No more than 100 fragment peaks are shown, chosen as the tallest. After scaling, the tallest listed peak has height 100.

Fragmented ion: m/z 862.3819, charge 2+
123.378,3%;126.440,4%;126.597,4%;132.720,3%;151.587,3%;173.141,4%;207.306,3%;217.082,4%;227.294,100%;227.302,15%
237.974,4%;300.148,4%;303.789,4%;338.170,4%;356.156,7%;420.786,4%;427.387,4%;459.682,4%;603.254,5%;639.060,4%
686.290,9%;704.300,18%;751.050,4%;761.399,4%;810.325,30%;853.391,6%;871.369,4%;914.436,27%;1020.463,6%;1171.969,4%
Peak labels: 810.33: y8; 1020.46: y10 +PL; 603.25: b6; 704.30: b7 +T; 914.44: b9 +PL; 686.29: b7-18; 356.16: internal-PGSN
Best match: AGHSSYTPLPGSNYSEG (confidence 60%); anything else (confidence 40%)

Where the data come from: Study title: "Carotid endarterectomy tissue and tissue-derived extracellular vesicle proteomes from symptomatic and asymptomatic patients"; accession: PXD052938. Derived from Homo sapiens. Protein digestion was performed with trypsin. Fragmentation was carried out by HCD, with Orbitrap Exploris 480 as the instrument.